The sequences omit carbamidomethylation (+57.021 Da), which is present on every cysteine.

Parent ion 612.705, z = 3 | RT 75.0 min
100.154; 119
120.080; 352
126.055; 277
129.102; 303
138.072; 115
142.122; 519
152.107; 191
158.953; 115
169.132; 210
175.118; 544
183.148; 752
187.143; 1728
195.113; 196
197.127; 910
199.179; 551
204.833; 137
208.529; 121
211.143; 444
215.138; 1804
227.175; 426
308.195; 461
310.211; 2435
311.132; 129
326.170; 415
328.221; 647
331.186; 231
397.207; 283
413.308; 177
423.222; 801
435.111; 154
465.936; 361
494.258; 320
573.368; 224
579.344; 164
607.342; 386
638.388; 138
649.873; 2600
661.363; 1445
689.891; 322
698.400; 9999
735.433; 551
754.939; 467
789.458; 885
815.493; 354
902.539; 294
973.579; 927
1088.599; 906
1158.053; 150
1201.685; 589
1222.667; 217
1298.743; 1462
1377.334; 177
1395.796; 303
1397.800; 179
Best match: LTILPPIDALKPLFER - 99%
Mods: none; Chemical formula: C88H146N20O22; Theoretical neutral mass: 1835.0921 Da; Share of listed intensity explained: 87%; Bonds covered: 11 of 15; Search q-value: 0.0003; Protein match: alanine transaminase (LOC116300404, A0A6P8ICA3); Order not fixed by the main ion series: L1-T2, P12-E15
Identified fragments: 120.080: immonium F; 175.118: y1; 183.148: internal LP-CO; 187.143: a2; 195.113: internal PP; 197.127: b2-H2O; 199.179: internal IL-CO; 211.143: internal LP; 215.138: b2; 227.175: internal IL; 308.195: internal LPP; 310.211: b3-H2O; 326.170: internal PID; 328.221: b3; 331.186: y5^2; 397.207: internal PIDA; 423.222: internal PPID; 494.258: internal PPIDA; 607.342: internal PPIDAL; 638.388: internal PIDALK; 649.873: y11^2; 661.363: y5; 689.891: y12-NH3^2; 698.400: y12^2; 754.939: y13^2; 789.458: y6; 902.539: y7; 973.579: y8; 1088.599: y9; 1201.685: y10; 1298.743: y11; 1395.796: y12

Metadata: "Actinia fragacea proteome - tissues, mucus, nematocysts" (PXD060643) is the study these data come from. The biological material was derived from Actinia fragacea. The sample: extract: SDT buffer protein extract, trypsin digest. The proteins were cleaved with trypsin. Acquisition instrument: Q Exactive HF.